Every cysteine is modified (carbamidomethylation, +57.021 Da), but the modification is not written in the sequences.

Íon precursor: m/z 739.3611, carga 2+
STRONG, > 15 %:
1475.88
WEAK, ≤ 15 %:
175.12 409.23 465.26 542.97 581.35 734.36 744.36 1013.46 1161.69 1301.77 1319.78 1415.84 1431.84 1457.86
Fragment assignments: [(175.12, "y1"), (744.36, "y6"), (1013.46, "y9"), (465.26, "b5"), (734.36, "b8")]
Best hit: KAAGHPGDPESQQR
Assignment confidence: tentative
Precursor neutral mass: 1476.708 Da

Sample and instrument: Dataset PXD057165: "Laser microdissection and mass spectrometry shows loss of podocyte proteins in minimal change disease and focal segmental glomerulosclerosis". The biological material was derived from Homo sapiens. Enzymatic digestion was performed using trypsin. Instrument used: Q Exactive.